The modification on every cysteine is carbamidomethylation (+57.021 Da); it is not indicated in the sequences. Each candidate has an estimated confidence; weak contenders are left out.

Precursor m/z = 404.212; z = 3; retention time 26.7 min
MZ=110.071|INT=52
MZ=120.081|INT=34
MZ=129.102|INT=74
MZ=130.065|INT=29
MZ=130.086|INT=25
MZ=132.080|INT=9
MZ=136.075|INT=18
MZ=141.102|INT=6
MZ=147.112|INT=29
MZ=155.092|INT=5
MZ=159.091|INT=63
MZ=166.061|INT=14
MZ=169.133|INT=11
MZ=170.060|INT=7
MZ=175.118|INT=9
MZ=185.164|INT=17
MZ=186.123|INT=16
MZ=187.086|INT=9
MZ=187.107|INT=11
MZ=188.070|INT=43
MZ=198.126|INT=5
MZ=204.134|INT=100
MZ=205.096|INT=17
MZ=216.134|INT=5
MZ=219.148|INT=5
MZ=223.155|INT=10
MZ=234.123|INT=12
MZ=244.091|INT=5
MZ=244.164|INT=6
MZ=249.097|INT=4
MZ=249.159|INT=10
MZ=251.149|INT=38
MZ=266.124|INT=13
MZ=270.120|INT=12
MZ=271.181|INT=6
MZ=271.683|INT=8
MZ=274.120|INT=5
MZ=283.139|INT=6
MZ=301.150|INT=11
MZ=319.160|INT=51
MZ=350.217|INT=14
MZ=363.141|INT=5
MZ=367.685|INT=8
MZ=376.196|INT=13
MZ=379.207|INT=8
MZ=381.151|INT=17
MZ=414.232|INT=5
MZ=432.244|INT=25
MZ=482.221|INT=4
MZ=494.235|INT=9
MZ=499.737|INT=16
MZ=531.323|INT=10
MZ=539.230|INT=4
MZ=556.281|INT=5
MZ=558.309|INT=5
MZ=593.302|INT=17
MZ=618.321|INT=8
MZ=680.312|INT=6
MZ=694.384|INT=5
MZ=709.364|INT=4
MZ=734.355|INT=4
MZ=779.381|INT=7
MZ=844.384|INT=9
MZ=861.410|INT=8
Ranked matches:
* VLHQDWLN(deam)GK - confident
Intensity explained: 65%; Neutral mass: 1209.614 Da; Residues the ladder does not order: Q4-D5
Assigned peaks:
* 147.112 = y1
* 204.134 = y2
* 319.160 = y3
* 432.244 = y4
* 618.321 = y5
* 861.410 = y7
* 499.737 = y8 2+
* 556.281 = y9 2+
* 350.217 = b3
* 593.302 = b5
* 779.381 = b6
* 129.102 = y1-H2O
* 130.086 = y1-NH3
* 186.123 = y2-H2O
* 187.107 = y2-NH3
* 414.232 = y4-H2O
* 301.150 = y5-NH3 2+
* 844.384 = y7-NH3
* 185.164 = a2
* 223.155 = internal-LH-CO
* 244.091 = internal-QD
* 251.149 = internal-LH
* 266.124 = internal-HQ
* 379.207 = internal-LHQ
* 381.151 = internal-HQD
* 494.235 = internal-LHQD
* 110.071 = H immonium
* 159.091 = W immonium

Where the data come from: The material is from Homo sapiens. Conditions of this sample: material: urine; clinical group: healthy; extract: protein fraction (ultrafiltration retentate, digested); fraction: fraction 6; method: LC-MS/MS, Q Exactive. Fragmentation method: HCD.